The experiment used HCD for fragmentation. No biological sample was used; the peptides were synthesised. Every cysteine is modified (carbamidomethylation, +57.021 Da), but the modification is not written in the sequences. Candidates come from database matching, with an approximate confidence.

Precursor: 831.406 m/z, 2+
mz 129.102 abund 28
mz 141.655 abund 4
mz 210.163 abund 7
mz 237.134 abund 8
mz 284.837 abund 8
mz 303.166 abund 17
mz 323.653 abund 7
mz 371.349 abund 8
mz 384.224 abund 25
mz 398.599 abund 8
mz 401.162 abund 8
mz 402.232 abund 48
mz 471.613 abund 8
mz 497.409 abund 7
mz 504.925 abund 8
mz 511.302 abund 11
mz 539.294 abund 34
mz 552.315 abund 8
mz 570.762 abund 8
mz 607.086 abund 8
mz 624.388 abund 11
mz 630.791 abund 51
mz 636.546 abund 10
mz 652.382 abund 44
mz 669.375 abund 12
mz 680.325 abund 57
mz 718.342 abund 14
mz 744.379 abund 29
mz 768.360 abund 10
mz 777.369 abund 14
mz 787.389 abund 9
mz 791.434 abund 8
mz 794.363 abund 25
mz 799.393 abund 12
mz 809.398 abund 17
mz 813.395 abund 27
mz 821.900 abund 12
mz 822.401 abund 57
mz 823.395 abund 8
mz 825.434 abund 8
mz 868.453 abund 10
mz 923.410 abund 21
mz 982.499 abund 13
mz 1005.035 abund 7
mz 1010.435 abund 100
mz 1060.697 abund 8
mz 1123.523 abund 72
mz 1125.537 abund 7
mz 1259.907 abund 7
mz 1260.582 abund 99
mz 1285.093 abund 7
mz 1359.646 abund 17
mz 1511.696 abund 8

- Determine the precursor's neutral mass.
  It is 1660.797 Da, since (m/z − 1.00728) × 2 gives that value.

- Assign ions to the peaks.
  - 237.13: int VH
- 303.17: b3
- 384.22: b4-H2O
- 402.23: b4
- 511.30: a5
- 539.29: b5
- 624.39: a6
- 630.79: y10++
- 652.38: b6
- 680.33: y5
- 744.38: y12++
- 794.36: y6
- 822.40: precursor-H2O++
- 868.45: b8
- 923.41: y7
- 982.50: b9
- 1010.44: y8
- 1123.52: y9
- 1260.58: y10
- 1359.65: y11

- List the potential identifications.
  SSKVHLSENPFTCR
Estimated confidence: almost certain, 99%